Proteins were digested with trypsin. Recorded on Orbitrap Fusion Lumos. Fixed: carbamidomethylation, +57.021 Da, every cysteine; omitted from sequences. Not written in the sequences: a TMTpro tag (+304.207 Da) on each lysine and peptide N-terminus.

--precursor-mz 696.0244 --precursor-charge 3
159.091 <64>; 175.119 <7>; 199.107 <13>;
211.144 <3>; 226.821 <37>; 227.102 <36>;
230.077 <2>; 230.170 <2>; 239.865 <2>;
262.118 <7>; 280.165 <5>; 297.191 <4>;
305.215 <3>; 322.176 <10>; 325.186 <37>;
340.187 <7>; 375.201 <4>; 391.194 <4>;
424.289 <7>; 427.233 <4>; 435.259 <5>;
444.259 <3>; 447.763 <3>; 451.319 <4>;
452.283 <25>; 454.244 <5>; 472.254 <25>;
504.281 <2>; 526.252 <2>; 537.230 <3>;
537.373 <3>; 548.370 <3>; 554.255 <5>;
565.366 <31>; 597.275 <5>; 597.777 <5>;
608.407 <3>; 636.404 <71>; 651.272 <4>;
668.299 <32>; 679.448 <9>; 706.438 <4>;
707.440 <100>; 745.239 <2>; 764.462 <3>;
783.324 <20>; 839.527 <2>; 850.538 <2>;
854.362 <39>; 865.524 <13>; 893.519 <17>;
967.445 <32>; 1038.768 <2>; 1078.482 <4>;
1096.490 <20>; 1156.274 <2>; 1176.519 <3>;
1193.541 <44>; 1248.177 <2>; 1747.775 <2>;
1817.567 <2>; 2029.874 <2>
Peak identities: 175.119 -> y_1 +R, 391.194 -> y_3 +SE, 554.255 -> y_4 +Y, 668.299 -> y_5 +N, 783.324 -> y_6 +D, 854.362 -> y_7 +A, 967.445 -> y_8 +I, 1096.490 -> y_9 +E, 1193.541 -> y_10 +P, 597.275 -> y_10++, 452.283 -> b_1 +F, 565.366 -> b_2 +L, 636.404 -> b_3 +A, 707.440 -> b_4 +A, 893.519 -> b_5 +W, 537.230 -> y_4-NH3, 651.272 -> y_5-NH3, 1078.482 -> y_9-H2O, 1176.519 -> y_10-NH3, 424.289 -> a_1, 537.373 -> a_2, 608.407 -> a_3, 679.448 -> a_4, 865.524 -> a_5, 199.107 -> internal-PE-CO, 227.102 -> internal-PE, 230.077 -> internal-DN, 322.176 -> internal-PEI-H2O, 340.187 -> internal-PEI, 526.252 -> internal-PEIAD, 159.091 -> imm W, 305.215 -> whole tag, 597.777 -> y_10++ 13C
Plausible peptides:
- FLAAWPEIADNYSER [99%]
Modified residues: only the fixed ones
Calculated monoisotopic mass: 2085.0492 Da
Precursor error: +1.0 ppm
Matched intensity: 78%
Bond coverage: 13 of 14
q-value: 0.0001
Observed mass: 2085.051 Da